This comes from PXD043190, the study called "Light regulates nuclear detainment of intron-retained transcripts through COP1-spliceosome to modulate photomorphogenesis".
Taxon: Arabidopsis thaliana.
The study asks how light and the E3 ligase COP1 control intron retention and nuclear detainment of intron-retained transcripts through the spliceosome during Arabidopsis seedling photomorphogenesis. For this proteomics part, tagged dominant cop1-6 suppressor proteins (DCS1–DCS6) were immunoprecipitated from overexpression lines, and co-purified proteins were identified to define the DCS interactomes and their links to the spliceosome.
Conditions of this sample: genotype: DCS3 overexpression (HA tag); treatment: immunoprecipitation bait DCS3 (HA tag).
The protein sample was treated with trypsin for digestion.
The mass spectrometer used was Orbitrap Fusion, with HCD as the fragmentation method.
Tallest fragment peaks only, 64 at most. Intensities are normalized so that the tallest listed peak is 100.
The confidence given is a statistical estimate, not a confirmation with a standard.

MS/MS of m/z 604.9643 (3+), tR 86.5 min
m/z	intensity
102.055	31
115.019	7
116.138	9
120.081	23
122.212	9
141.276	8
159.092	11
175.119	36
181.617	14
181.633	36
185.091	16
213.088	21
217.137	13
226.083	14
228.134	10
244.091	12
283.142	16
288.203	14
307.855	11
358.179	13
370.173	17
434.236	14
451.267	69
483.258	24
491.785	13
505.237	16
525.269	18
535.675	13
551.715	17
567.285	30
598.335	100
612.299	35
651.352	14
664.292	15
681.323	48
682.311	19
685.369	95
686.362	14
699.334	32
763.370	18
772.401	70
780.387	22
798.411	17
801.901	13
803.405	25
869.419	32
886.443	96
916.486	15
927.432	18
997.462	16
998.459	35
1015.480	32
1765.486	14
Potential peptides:
  SPANLESVENSSFYLR (98%)
Mods: none
Theoretical neutral mass: 1811.8690 Da
Explained intensity: 70%
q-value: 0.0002
Neutral mass: 1811.871 Da
Stretches of unproven order: S1-P2, A3-N4
Ion assignments:
| m/z | ion |
|---|---|
| 175.119 | y1+ +R |
| 288.203 | y2+ +L |
| 451.267 | y3+ +Y |
| 598.335 | y4+ +F |
| 685.369 | y5+ +S |
| 772.401 | y6+ +S |
| 886.443 | y7+ +N |
| 1015.480 | y8+ +E |
| 185.091 | b2+ +SP |
| 370.173 | b4+ +AN |
| 483.258 | b5+ +L |
| 612.299 | b6+ +E |
| 699.334 | b7+ +S |
| 927.432 | b9+ +VE |
| 434.236 | y3-NH3+ |
| 869.419 | y7-NH3+ |
| 998.459 | y8-NH3+ |
| 681.323 | b7-H2O+ |
| 682.311 | b7-NH3+ |
| 780.387 | b8-H2O+ |
| 228.134 | a3+ |
| 226.083 | internal EN-H2O |
| 244.091 | internal EN |
| 283.142 | internal PAN |
| 525.269 | internal PANLE |
| 102.055 | Imm-E |
| 120.081 | Imm-F |